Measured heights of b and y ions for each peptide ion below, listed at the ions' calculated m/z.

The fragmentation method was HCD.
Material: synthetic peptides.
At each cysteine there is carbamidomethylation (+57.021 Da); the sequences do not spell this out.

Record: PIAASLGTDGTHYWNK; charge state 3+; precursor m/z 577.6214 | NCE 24
147.113  15.9% "y1"
211.144  28.5% "b2"
261.156  5.4% "y2"
282.181  12.8% "b3"
353.218  7.2% "b4"
447.235  5.8% "y3"
453.217  11.1% "y7++"
561.283  3.5% "b12++"
589.765  14.4% "y10++"
610.298  5.5% "y4"
642.815  2.7% "b13++"
646.307  8.4% "y11++"
689.823  22.1% "y12++"
725.341  21.0% "y13++"
760.860  100.0% "y14++"
817.402  17.5% "y15++"
826.430  3.7% "b9"
1020.453  3.7% "y8"
1178.522  6.9% "y10"

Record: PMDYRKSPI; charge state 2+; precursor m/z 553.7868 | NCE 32
132.102  2.9% "y1"
229.101  11.6% "b2"
229.155  66.3% "y2"
316.187  7.1% "y3"
344.127  14.2% "b3"
382.227  8.3% "y6++"
396.197  1.4% "b6++"
439.713  10.4% "b7++"
444.282  3.6% "y4"
488.239  10.5% "b8++"
505.260  19.8% "y8++"
600.383  4.6% "y5"
663.292  5.4% "b5"
763.446  54.9% "y6"
791.387  18.3% "b6"
878.473  100.0% "y7"
1009.514  73.1% "y8"

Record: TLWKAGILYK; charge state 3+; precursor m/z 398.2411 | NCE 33
147.113  51.7% "y1"
215.139  14.4% "b2"
310.176  70.0% "y2"
396.753  7.3% "y7++"
423.260  33.1% "y3"
489.792  11.4% "y8++"
536.344  4.7% "y4"
546.334  2.2% "y9++"
593.366  23.1% "y5"
657.372  3.5% "b6"
664.403  100.0% "y6"
792.498  51.5% "y7"
978.577  4.5% "y8"

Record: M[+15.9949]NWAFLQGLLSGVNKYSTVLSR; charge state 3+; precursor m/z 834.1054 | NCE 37
175.119  43.9% "y1"
262.086  100.0% "b2"
262.151  11.7% "y2"
448.165  62.5% "b3"
519.202  15.9% "b4"
575.351  24.0% "y5"
662.383  41.0% "y6"
797.452  20.7% "y15++"
825.446  59.9% "y7"
861.481  22.9% "y16++"
953.541  21.9% "y8"
1067.584  40.6% "y9"
1223.674  61.6% "y11"
1310.706  85.8% "y12"
1423.790  48.0% "y13"
1593.896  42.7% "y15"

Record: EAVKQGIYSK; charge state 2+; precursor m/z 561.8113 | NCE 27
147.113  41.3% "y1"
201.087  67.1% "b2"
234.145  78.0% "y2"
300.155  22.9% "b3"
397.208  58.9% "y3"
412.237  43.1% "y7++"
428.250  6.7% "b4"
461.771  82.4% "y8++"
488.759  1.9% "b9++"
497.290  60.9% "y9++"
510.292  6.2% "y4"
556.309  17.4% "b5"
567.314  74.8% "y5"
613.330  4.9% "b6"
695.372  95.5% "y6"
726.414  26.5% "b7"
823.467  100.0% "y7"
889.478  26.0% "b8"
922.536  38.2% "y8"
976.510  20.5% "b9"

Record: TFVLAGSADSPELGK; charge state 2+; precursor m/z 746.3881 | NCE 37
147.113  3.3% "y1"
204.134  10.2% "y2"
249.123  100.0% "b2"
317.218  18.7% "y3"
348.192  35.1% "b3"
446.261  2.6% "y4"
461.276  3.1% "b4"
532.313  0.7% "b5"
543.314  44.9% "y5"
630.346  24.7% "y6"
745.373  9.4% "y7"
816.410  7.5% "y8"
903.442  7.3% "y9"
960.463  28.8% "y10"
1031.500  23.1% "y11"
1144.584  9.6% "y12"
1243.653  3.2% "y13"

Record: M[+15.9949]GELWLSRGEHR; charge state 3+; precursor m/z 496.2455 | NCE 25
175.119  13.5% "y1"
205.064  23.7% "b2"
312.178  5.4% "y2"
327.675  3.8% "y5++"
334.107  22.9% "b3"
371.191  28.2% "y6++"
427.733  49.5% "y7++"
441.220  1.7% "y3"
447.191  6.1% "b4"
498.242  3.4% "y4"
520.773  87.8% "y8++"
577.315  100.0% "y9++"
641.836  41.9% "y10++"
670.347  85.4% "y11++"

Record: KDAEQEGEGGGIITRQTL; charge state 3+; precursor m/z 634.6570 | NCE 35
132.102  9.0% "y1"
233.150  6.8% "y2"
244.129  3.8% "b2"
315.166  4.6% "b3"
351.159  1.6% "b6++"
366.224  4.4% "y6++"
444.209  5.0% "b4"
501.212  3.9% "b10++"
517.309  12.0% "y4"
572.267  9.1% "b5"
601.330  5.4% "y12++"
618.357  65.6% "y5"
701.310  8.7% "b6"
731.441  100.0% "y6"
758.332  7.9% "b7"
771.381  3.2% "b15++"
835.411  2.6% "b16++"
844.525  6.6% "y7"
887.374  7.6% "b8"
901.547  7.9% "y8"
944.396  2.4% "b9"
958.568  5.3% "y9"
1001.417  3.1% "b10"
1015.589  9.5% "y10"
1058.438  23.8% "b11"
1171.523  8.2% "b12"

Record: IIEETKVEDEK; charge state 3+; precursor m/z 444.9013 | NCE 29
147.113  31.7% "y1"
227.175  27.2% "b2"
276.155  81.4% "y2"
310.150  1.1% "y5++"
356.218  2.7% "b3"
374.198  4.5% "y6++"
391.182  11.4% "y3"
424.722  20.5% "y7++"
485.261  1.1% "b4"
489.243  14.5% "y8++"
520.225  19.3% "y4"
553.764  100.0% "y9++"
610.306  90.3% "y10++"
619.293  34.2% "y5"
747.388  13.3% "y6"
848.436  24.8% "y7"
977.479  18.5% "y8"
1106.521  7.1% "y9"

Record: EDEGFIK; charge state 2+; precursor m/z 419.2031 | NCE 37
147.113  100.0% "y1"
245.077  11.6% "b2"
260.197  54.3% "y2"
407.265  9.7% "y3"
464.287  33.3% "y4"
593.329  9.0% "y5"
708.356  7.0% "y6"

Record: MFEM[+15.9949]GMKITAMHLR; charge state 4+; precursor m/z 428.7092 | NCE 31
175.119  57.4% "y1"
213.135  32.7% "y3++"
278.655  19.7% "y4++"
279.116  9.4% "b2"
288.203  53.2% "y2"
314.173  12.8% "y5++"
364.697  26.9% "y6++"
386.548  9.2% "y10+++"
421.239  15.8% "y7++"
425.262  100.0% "y3"
435.559  10.8% "y11+++"
485.287  20.2% "y8++"
527.596  10.7% "y13+++"
556.302  43.0% "y4"
579.318  29.8% "y10++"
627.340  55.1% "y5"
652.835  58.6% "y11++"
717.357  23.7% "y12++"
728.387  98.5% "y6"
841.471  41.1% "y7"
969.566  11.3% "y8"

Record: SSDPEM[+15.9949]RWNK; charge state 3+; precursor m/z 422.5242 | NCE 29
131.081  0.6% "y2++"
147.113  9.1% "y1"
175.071  18.4% "b2"
261.156  4.3% "y2"
290.098  1.8% "b3"
375.689  4.6% "y5++"
440.211  3.4% "y6++"
447.235  1.5% "y3"
488.737  100.0% "y7++"
546.251  15.2% "y8++"
589.767  7.8% "y9++"
603.336  2.9% "y4"
750.372  6.8% "y5"
879.414  6.5% "y6"
976.467  3.7% "y7"